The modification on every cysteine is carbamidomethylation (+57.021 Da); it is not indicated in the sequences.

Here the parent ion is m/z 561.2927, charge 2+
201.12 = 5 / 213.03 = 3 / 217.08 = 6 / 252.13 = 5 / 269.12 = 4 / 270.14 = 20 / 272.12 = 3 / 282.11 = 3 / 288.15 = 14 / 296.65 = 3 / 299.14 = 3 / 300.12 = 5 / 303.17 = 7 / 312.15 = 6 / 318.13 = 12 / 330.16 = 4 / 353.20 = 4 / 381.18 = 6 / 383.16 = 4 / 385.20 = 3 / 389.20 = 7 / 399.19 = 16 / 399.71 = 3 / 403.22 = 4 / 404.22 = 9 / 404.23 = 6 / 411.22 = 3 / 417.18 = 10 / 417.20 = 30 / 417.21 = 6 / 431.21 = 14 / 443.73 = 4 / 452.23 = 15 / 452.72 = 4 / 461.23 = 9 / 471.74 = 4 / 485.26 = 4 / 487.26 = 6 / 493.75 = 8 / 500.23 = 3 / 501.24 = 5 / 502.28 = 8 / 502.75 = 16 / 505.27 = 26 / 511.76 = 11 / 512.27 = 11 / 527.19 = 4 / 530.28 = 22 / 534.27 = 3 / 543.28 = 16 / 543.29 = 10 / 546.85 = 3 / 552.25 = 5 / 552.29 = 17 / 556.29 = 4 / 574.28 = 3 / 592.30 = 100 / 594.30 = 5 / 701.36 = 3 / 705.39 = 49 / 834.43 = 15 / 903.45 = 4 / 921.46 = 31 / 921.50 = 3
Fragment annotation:
y_2 303.17
y_3 404.22
y_4 505.27
y_5 592.30
y_5++ 296.65
y_6 705.39
y_6++ 353.20
y_7 834.43
y_8 921.46
y_8++ 461.23
y_9++ 511.76
b_2 201.12
b_4 417.20
b_5 530.28
y_4-H2O 487.26
y_8-H2O 903.45
y_8-H2O++ 452.23
y_8-NH3++ 452.72
y_9-H2O++ 502.75
b_3-H2O 270.14
b_4-H2O 399.19
b_5-H2O 512.27
a_4 389.20
a_5 502.28
p-H2O++ 552.29
int(SE) 217.08
int(TSE-H2O) 300.12
int(SEL-H2O) 312.15
int(TSE) 318.13
int(SEL) 330.16
int(LSTT) 403.22
int(TSEL) 431.21
Match: VTSELSTTQR - 0.99
Formula: C45H80N14O19
Precursor mass error: -1.4 ppm
Bond coverage: 8 of 9
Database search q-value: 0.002
Protein: photosystem I (psaB, D9IXI4)
Position in protein: 325-334
Measured neutral mass: 1120.571 Da

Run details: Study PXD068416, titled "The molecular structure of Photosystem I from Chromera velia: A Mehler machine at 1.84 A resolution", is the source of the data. Species of origin: Chromera velia. Cryo-EM structural study of Photosystem I from the alga Chromera velia, which binds superoxide dismutases as subunits. Mass spectrometry of excised gel spots was used to identify proteins and examine N-glycosylation, including PNGase F deglycosylation of PsaS1. Protease: trypsin. Source instrument: timsTOF SCP.